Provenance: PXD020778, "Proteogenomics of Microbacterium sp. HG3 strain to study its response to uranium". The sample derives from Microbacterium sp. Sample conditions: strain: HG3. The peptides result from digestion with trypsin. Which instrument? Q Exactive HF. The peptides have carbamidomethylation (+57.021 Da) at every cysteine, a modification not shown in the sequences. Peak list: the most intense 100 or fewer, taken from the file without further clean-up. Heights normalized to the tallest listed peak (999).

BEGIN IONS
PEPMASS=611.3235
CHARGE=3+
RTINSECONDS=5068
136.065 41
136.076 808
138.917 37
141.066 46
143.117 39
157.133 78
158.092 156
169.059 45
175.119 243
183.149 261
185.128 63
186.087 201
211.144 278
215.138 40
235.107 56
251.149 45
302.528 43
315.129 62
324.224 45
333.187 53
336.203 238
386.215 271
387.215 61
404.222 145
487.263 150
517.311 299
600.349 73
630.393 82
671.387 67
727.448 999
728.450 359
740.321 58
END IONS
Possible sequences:
- NAEVDGTAYALPLIASAR, 90%
Mods: none; Theoretical neutral mass: 1830.9476 Da; Bonds covered: 8 of 17; From protein: Solute-binding protein (MLI01_00560, A0A4Y4B0A1); Residues: 135-152; Measured neutral mass: 1830.949 Da
Assigned peaks: 136.076 [Imm-Y], 157.133 [int AL-CO], 158.092 [a2], 169.059 [b2-NH3], 175.119 [y1], 183.149 [int LP-CO], 185.128 [int AL], 186.087 [b2], 211.144 [int LP], 235.107 [int AY], 315.129 [b3], 333.187 [y3], 386.215 [y4-H2O], 387.215 [y4-H2O M+1], 404.222 [y4], 517.311 [y5], 630.393 [y6], 727.448 [y7], 728.450 [y7 M+1], 740.321 [b8-H2O]